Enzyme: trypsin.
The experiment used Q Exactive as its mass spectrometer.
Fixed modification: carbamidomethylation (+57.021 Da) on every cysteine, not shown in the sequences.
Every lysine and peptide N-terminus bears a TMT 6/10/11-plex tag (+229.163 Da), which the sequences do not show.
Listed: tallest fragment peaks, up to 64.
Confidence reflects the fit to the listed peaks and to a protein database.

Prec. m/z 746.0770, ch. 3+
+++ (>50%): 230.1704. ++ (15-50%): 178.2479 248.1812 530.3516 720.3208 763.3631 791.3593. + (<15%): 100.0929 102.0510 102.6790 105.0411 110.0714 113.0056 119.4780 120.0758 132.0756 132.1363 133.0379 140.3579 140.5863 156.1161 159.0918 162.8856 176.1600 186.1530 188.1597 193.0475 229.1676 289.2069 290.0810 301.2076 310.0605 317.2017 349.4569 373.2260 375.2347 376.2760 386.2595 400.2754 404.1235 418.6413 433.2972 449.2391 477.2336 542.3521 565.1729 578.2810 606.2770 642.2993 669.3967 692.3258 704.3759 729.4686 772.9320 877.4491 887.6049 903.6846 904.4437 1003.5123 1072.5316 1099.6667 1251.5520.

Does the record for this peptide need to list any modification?
No, there is none to report.

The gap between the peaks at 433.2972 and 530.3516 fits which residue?
Taking the difference yields 97.0544, in agreement with proline (P), residue mass 97.0528.

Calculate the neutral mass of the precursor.
2235.209 Da, i.e. (m/z − 1.00728) × 3.

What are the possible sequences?
SCENAIVCWKPGK (0.99)

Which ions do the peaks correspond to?
159.0918 = imm W, 230.1704 = whole tag, 289.2069 = a1, 317.2017 = b1, 376.2760 = y1, 404.1235 = internal CEN, 433.2972 = y2, 449.2391 = a2, 477.2336 = b2, 530.3516 = y3, 578.2810 = a3, 606.2770 = b3, 692.3258 = a4, 704.3759 = internal CWK, 720.3208 = b4, 763.3631 = a5, 791.3593 = b5, 887.6049 = y4, 904.4437 = b6, 1003.5123 = b7

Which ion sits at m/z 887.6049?
You are looking at y4 at m/z 887.6049, which corresponds to the last 4 residues (KPGK), charge 1+.

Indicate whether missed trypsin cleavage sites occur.
The peptide contains none.

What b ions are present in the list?
b1, b2, b3, b4, b5, b6 and b7.